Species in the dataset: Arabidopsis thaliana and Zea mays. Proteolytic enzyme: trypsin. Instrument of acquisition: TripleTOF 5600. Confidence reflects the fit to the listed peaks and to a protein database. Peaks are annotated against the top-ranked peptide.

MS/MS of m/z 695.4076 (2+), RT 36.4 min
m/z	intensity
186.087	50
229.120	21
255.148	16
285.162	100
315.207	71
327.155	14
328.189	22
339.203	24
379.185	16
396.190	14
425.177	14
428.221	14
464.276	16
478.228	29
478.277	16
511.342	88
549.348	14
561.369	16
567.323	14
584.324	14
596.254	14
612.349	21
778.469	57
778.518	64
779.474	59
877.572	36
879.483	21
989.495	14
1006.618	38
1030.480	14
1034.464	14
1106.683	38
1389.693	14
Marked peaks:
315.207 y3+
511.342 y5+
778.469 y8+
877.572 y9+
1006.618 y10+
186.087 b2+
285.162 b3+
612.349 b6+
879.483 b9+
229.120 VE internal
328.189 VVE internal
Proposed peptide: GQVVEVPAVPVPAK [0.90]
Modifications: none; Formula: C64H108N16O18; Share of listed intensity explained: 53%; Bonds covered: 7 of 13; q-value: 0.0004; Order not shown by the fragments: G1-Q2, P7-V9, P10-V11, P12-K14